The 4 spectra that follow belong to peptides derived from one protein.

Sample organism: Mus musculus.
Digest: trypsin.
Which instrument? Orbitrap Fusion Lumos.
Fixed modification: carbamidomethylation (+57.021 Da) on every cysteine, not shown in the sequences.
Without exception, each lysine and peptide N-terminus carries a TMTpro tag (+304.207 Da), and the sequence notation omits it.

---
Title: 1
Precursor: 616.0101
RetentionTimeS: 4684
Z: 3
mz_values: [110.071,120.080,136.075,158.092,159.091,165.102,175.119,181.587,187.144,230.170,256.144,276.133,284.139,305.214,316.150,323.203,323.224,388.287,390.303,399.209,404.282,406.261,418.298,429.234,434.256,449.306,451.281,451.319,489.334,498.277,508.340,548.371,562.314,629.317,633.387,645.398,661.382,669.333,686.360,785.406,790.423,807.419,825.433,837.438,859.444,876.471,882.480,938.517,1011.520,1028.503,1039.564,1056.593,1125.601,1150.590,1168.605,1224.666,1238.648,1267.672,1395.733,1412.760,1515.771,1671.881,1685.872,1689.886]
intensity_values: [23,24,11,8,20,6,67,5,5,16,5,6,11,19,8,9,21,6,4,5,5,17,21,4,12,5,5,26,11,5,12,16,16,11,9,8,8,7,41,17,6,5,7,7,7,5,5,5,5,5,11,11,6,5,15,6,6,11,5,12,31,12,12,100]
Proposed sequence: EQVETLRPWIDR [almost certain, 99%]
Ion assignments: 175.12 y1, 686.36 y5, 1056.59 y8, 1412.76 y11, 434.26 b1, 562.31 b2, 661.38 b3, 790.42 b4, 158.09 y1-NH3, 669.33 y5-NH3, 825.43 y6-NH3, 938.52 y7-NH3, 1039.56 y8-NH3, 1168.61 y9-NH3, 1267.67 y10-NH3, 1395.73 y11-NH3, 406.26 a1, 633.39 a3, 159.09 W immonium, 305.21 whole tag

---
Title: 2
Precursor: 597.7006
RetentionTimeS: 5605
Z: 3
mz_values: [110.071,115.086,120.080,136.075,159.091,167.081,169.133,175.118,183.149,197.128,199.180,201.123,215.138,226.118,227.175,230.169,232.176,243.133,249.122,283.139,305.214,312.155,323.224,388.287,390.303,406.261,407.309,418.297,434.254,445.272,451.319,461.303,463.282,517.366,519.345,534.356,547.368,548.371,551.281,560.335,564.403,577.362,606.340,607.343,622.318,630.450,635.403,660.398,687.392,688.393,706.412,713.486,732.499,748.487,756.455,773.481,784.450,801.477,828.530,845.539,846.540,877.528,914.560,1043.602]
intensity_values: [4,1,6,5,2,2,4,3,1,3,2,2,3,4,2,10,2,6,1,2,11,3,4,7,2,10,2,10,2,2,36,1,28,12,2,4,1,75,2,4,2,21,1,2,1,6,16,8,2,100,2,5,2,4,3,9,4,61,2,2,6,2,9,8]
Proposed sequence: TGPQLLELSPK [almost certain, 99%]
Ion assignments: 451.32 y1, 548.37 y2, 635.40 y3, 748.49 y4, 877.53 y5, 406.26 b1, 463.28 b2, 560.34 b3, 688.39 b4, 801.48 b5, 914.56 b6, 1043.60 b7, 445.27 b2-H2O, 784.45 b5-NH3, 660.40 a4, 773.48 a5, 199.18 internal LL-CO, 201.12 internal LS, 215.14 internal LE-CO, 226.12 internal PQ, 227.18 internal LL, 243.13 internal LE, 283.14 internal GPQ, 305.21 whole tag

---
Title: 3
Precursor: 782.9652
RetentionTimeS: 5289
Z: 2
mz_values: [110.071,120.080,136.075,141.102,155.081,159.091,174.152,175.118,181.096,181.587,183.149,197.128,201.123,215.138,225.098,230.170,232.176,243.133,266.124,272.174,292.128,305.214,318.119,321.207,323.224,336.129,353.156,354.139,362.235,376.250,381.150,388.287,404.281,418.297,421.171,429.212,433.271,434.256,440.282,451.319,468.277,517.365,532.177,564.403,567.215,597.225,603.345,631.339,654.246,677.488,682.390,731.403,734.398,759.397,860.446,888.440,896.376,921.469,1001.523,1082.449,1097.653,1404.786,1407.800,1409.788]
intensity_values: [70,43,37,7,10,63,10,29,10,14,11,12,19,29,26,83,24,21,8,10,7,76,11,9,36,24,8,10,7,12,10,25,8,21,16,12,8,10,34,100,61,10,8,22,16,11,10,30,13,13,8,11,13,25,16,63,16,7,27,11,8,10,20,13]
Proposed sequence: YYQELLK [almost certain, 98%]
Ion assignments: 451.32 y1, 564.40 y2, 677.49 y3, 1097.65 y6, 468.28 b1, 631.34 b2, 759.40 b3, 888.44 b4, 1001.52 b5, 440.28 a1, 603.35 a2, 731.40 a3, 860.45 a4, 421.17 internal YQE, 136.08 Y immonium, 305.21 whole tag

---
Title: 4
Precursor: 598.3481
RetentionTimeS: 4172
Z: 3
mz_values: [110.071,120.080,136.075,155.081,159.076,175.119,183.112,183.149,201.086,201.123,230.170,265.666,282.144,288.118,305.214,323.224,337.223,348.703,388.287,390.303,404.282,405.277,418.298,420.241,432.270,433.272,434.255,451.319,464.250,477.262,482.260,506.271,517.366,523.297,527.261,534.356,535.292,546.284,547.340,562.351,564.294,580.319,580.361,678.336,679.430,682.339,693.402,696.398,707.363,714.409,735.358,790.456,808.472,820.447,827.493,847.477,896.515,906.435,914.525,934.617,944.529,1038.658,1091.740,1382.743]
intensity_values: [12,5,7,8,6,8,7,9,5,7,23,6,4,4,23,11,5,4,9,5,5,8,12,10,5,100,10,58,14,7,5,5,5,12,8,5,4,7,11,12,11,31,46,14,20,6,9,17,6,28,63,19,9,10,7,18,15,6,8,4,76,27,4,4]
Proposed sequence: QPPSISAEVEK [almost certain, 99%]
Ion assignments: 451.32 y1, 580.36 y2, 679.43 y3, 808.47 y4, 433.27 b1, 714.41 b4, 827.49 b5, 914.53 b6, 562.35 y2-H2O, 790.46 y4-H2O, 696.40 b4-H2O, 896.52 b6-H2O, 405.28 a1, 282.14 internal PPS, 288.12 internal SAE, 482.26 internal PPSIS, 305.21 whole tag

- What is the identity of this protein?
  Dystonin (Dst, Q91ZU6).